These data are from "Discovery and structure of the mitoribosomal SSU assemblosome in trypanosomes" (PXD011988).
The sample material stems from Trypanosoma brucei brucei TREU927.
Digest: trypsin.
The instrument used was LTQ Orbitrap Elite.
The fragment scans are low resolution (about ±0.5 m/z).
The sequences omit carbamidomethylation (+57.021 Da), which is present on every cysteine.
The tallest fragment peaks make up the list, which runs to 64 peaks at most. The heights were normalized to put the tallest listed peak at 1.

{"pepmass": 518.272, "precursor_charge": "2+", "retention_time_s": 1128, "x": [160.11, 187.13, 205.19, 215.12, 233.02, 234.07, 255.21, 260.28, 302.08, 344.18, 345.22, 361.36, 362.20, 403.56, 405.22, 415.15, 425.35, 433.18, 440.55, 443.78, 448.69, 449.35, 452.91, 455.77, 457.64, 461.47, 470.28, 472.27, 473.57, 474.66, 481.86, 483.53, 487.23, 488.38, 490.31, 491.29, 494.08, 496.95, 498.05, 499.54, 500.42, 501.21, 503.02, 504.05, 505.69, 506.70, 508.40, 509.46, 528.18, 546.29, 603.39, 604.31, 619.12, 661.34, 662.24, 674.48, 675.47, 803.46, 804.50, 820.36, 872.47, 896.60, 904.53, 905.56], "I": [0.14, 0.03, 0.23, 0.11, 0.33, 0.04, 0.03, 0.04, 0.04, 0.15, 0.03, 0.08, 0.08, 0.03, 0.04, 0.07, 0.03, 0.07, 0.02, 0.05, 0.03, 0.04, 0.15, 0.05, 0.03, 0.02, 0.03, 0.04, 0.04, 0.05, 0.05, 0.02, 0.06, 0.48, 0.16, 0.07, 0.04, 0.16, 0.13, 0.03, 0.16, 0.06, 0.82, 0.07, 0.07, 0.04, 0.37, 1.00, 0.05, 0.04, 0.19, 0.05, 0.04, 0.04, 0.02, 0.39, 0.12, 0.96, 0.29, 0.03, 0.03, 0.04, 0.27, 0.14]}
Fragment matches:
260.28  y2 +IK
361.36  y3 +T
490.31  y4 +E
603.39  y5 +L
674.48  y6 +A
803.46  y7 +E
904.53  y8 +T
452.91  y8 2+
233.02  b2 +MT
362.20  b3 +E
433.18  b4 +A
546.29  b5 +L
472.27  y4-H2O
215.12  b2-H2O
344.18  b3-H2O
415.15  b4-H2O
528.18  b5-H2O
205.19  a2
405.22  a4
509.46  precursor-H2O 2+
491.29  y4 M+1
604.31  y5 M+1
675.47  y6 M+1
804.50  y7 M+1
905.56  y8 M+1
Sequences that fit: {"MTEALETIK": "firm, 99%"}
Mods: none
Calculated monoisotopic mass: 1034.5318 Da
Explained intensity: 59%
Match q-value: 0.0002
Protein's organism: Trypanosoma brucei
Observed mass: 1034.529 Da